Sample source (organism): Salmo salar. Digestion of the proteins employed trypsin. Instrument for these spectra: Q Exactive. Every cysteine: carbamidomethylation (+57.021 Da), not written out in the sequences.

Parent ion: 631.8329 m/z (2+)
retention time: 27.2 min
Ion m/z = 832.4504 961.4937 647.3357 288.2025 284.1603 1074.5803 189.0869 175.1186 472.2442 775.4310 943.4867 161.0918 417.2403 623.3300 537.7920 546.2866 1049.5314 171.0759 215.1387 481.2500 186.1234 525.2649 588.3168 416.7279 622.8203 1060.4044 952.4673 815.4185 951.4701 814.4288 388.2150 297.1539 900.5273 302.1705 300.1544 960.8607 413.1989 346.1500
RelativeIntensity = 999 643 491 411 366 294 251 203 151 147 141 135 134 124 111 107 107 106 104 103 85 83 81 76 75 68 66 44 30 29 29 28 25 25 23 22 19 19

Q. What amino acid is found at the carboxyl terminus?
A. The residue is arginine (R).

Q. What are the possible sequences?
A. STLEGKTEELR
Reliability: 0.99

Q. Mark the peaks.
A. {"175.1186": "y1", "288.2025": "y2", "417.2403": "y3", "546.2866": "y4", "647.3357": "y5", "775.4310": "y6", "388.2150": "y6++", "832.4504": "y7", "416.7279": "y7++", "961.4937": "y8", "481.2500": "y8++", "1074.5803": "y9", "537.7920": "y9++", "588.3168": "y10++", "189.0869": "b2", "302.1705": "b3", "815.4185": "y7-NH3", "943.4867": "y8-H2O", "472.2442": "y8-H2O++", "171.0759": "b2-H2O", "284.1603": "b3-H2O", "413.1989": "b4-H2O", "300.1544": "b6-NH3++", "161.0918": "a2", "622.8203": "prec-H2O++", "186.1234": "internal-GK", "215.1387": "internal-TL"}

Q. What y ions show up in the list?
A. y1, y2, y3, y4, y5, y6, y7, y8, y9 and y10.